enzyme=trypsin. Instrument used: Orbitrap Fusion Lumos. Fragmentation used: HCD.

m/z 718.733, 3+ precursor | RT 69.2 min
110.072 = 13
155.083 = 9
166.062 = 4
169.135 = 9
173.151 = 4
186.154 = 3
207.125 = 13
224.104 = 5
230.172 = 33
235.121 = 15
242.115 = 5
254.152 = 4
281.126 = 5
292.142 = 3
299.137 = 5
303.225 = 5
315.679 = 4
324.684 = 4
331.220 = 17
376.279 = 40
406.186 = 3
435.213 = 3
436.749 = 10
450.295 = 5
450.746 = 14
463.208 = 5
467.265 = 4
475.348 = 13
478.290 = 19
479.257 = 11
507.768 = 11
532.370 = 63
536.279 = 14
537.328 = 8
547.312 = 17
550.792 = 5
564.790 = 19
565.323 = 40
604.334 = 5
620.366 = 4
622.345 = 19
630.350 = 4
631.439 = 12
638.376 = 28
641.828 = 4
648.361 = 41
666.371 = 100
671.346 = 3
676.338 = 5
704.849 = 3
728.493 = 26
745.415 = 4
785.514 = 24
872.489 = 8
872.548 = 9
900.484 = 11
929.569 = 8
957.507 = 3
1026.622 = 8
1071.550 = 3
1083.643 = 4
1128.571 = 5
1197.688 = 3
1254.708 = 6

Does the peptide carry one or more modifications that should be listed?
Yes, it is modified: a TMT 6/10/11-plex tag on the N-terminus and a TMT 6/10/11-plex tag on K19.

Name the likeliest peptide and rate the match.
(tmt)-TFSTPHGGGGPGSGPVGVK(tmt) (0.99)

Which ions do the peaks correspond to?
110.072 [immonium H], 155.083 [internal GP], 207.125 [internal PH-CO], 224.104 [internal PGS-H2O], 230.172 [cleaved tag], 235.121 [internal PH], 242.115 [internal PGS], 254.152 [internal GPV], 292.142 [internal PHG], 299.137 [internal GPGS], 303.225 [a(1)], 331.220 [b(1)], 376.279 [y(1)], 406.186 [internal PHGGG], 450.295 [a(2)], 450.746 [b(6)++], 463.208 [internal PHGGGG], 475.348 [y(2)], 478.290 [b(2)], 479.257 [b(7)++], 507.768 [b(8)++], 532.370 [y(3)], 536.279 [b(9)++], 537.328 [a(3)], 547.312 [b(3)-H2O], 564.790 [b(10)++], 565.323 [b(3)], 631.439 [y(4)], 638.376 [a(4)], 641.828 [b(12)++], 648.361 [b(4)-H2O], 666.371 [b(4)], 676.338 [b(13)-H2O++], 704.849 [b(14)-H2O++], 728.493 [y(5)], 745.415 [b(5)-H2O], 785.514 [y(6)], 872.489 [a(6)], 872.548 [y(7)], 900.484 [b(6)], 929.569 [y(8)], 957.507 [b(7)], 1026.622 [y(9)], 1071.550 [b(9)], 1083.643 [y(10)], 1128.571 [b(10)], 1197.688 [y(12)], 1254.708 [y(13)]

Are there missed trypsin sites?
Count: 0.